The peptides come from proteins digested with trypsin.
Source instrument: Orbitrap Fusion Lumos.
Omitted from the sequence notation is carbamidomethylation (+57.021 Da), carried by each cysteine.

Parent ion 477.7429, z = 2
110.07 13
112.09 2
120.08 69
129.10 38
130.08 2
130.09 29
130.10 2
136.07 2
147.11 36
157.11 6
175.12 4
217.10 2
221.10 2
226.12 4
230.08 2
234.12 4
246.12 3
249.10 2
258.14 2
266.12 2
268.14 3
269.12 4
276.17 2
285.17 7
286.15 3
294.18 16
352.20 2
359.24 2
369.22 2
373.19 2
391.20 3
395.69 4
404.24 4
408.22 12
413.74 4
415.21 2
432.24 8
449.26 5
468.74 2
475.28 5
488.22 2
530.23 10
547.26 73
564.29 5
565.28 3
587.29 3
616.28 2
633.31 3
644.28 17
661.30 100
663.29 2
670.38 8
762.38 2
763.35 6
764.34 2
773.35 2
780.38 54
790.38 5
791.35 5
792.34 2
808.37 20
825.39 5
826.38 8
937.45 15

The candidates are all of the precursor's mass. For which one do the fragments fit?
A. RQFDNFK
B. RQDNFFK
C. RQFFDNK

Option A.

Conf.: very high
Peaks accounted for: 112.09 = immonium R-NH3 | 120.08 = immonium F | 129.10 = y1-H2O | 130.09 = y1-NH3 | 130.10 = y1-H2O isotope | 147.11 = y1 | 230.08 = internal DN | 268.14 = b2-NH3 | 276.17 = y2-H2O | 285.17 = b2 | 294.18 = y2 | 391.20 = y3-NH3 | 404.24 = a3 | 408.22 = y3 | 415.21 = b3-NH3 | 432.24 = b3 | 468.74 = p-H2O++ | 530.23 = b4-NH3 | 547.26 = b4 | 633.31 = a5 | 644.28 = b5-NH3 | 661.30 = b5 | 780.38 = a6 | 791.35 = b6-NH3 | 808.37 = b6